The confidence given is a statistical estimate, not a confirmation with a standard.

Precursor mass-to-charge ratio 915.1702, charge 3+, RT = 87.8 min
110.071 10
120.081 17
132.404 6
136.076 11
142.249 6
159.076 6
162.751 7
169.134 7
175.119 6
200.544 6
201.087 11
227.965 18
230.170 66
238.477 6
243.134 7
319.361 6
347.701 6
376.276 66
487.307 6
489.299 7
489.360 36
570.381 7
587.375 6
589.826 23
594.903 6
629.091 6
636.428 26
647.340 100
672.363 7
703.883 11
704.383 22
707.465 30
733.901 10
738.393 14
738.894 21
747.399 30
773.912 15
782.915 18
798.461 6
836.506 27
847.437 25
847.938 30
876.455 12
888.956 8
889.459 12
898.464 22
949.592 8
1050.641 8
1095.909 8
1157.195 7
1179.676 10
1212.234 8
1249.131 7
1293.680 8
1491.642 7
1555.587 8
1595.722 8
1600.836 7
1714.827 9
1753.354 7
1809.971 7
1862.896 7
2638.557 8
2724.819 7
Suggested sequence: [TMT6plex]-YK[TMT6plex]PESDDLSAETIEAFLK[TMT6plex] [high, 99%]
PTMs: a TMT 6/10/11-plex tag on the N-terminus, a TMT 6/10/11-plex tag on K2 and a TMT 6/10/11-plex tag on K18
Calculated mass: 2742.4936 Da
Share of listed intensity explained: 68%
Cleavages seen: 12 of 17
Protein: Protein disulfide-isomerase (Pdi, P54399)
Organism: Drosophila melanogaster
Identified fragments:
| m/z | ion |
|---|---|
| 647.340 | b_7²⁺ |
| 376.276 | y_1 |
| 230.170 | whole tag |
| 489.360 | y_2 |
| 847.938 | b_11²⁺ 13C |
| 707.465 | y_4 |
| 747.399 | b_9²⁺ |
| 836.506 | y_5 |
| 636.428 | y_3 |
| 847.437 | b_11²⁺ |
| 589.826 | b_6²⁺ |
| 738.894 | b_9-H2O²⁺ 13C |
| 782.915 | b_10²⁺ |
| 120.081 | imm(F) |
| 773.912 | b_10-H2O²⁺ |
| 738.393 | b_9-H2O²⁺ |
| 889.459 | b_12-H2O²⁺ 13C |
| 136.076 | imm(Y) |
| 703.883 | b_8²⁺ |
| 201.087 | int(AE) |
| 1179.676 | y_8 |
| 888.956 | b_12-H2O²⁺ |
| 949.592 | y_6 |
| 1293.680 | b_7 |
| 1050.641 | y_7 |
| 243.134 | int(IE) |
| 159.076 | int(SA) |

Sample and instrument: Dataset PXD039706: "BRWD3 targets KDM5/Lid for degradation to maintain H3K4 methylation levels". This one is from Drosophila melanogaster. Peptides were generated by digestion with trypsin. Fragmentation by HCD; spectra measured on Orbitrap Fusion.